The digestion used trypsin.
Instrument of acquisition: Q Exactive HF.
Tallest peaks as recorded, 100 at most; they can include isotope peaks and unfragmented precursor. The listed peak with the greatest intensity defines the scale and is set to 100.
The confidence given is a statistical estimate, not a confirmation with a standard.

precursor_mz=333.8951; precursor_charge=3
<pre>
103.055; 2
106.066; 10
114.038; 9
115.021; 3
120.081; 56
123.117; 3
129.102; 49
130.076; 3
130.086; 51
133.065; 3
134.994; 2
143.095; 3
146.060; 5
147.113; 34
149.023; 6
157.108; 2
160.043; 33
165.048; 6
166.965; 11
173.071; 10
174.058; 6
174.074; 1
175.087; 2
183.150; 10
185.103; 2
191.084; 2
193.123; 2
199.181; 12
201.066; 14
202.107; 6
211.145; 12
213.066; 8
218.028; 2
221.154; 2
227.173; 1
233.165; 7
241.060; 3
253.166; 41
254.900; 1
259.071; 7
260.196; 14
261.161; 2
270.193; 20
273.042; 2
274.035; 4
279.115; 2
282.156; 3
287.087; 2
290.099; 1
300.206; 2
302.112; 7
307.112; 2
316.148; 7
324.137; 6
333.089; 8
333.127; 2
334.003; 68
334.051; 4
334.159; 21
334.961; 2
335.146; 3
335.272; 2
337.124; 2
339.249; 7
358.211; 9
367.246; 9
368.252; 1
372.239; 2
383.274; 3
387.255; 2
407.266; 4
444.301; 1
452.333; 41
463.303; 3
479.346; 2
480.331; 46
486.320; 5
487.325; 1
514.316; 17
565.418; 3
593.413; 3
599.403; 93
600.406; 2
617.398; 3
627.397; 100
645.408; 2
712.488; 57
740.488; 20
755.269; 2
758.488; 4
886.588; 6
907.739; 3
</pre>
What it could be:
* IIRPLFLK (0.99)
Modifications: none | Theoretical neutral mass: 998.6641 Da | Precursor error: -0.6 ppm | Neutral mass: 998.663 Da
Peak labels: F immonium at 120.081; y1-H2O at 129.102; y1-NH3 at 130.086; y1 at 147.113; a2 at 199.181; b2 at 227.173; y2 at 260.196; int PLF at 358.211; int IRP at 367.246; int IRP isotope at 368.252; b3 at 383.274; y6++ at 387.255; y3 at 407.266; a4 at 452.333; b4-NH3 at 463.303; b4 at 480.331; int RPLF at 514.316; a5 at 565.418; b5 at 593.413; y5 at 617.398; a6 at 712.488; b6 at 740.488; y7 at 886.588